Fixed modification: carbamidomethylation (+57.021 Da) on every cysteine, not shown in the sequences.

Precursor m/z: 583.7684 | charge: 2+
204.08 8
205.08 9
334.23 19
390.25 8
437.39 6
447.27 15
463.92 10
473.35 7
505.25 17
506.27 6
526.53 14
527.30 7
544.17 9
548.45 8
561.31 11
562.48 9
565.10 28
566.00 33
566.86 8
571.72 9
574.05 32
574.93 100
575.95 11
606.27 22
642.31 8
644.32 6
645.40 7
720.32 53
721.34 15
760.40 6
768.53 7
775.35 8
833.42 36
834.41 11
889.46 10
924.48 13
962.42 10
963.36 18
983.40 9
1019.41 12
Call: FGELNTDADGK (99%)
Modified residues: none | Monoisotopic mass: 1165.5251 Da | Precursor error: -2.5 ppm | Share of listed intensity explained: 63% | Protein: Transmembrane 9 superfamily member (A0A8W8J331) | Residues: 198-208 | Protein's organism: Magallana gigas | Measured neutral mass: 1165.522 Da | Stretches of unproven order: A8-D9, G10-K11
Explained peaks:
* 204.08 = y2
* 205.08 = b2
* 334.23 = b3
* 390.25 = y4
* 447.27 = b4
* 505.25 = y5
* 506.27 = y5 13C
* 544.17 = b5-NH3
* 561.31 = b5
* 574.93 = precursor-H2O²⁺
* 606.27 = y6
* 644.32 = b6-H2O
* 645.40 = b6-NH3
* 720.32 = y7
* 721.34 = y7 13C
* 760.40 = b7-NH3
* 833.42 = y8
* 834.41 = y8 13C
* 962.42 = y9
* 963.36 = b9
* 1019.41 = y10

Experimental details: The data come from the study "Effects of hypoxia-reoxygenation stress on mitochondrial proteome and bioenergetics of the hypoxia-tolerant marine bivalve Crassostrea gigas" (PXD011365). The sample was taken from Magallana gigas. Sample details: material: gill mitochondria; extract: phosphoprotein-enriched mitochondrial proteins. The peptides come from proteins digested with trypsin. Expect fragment mass errors of up to 0.5 m/z.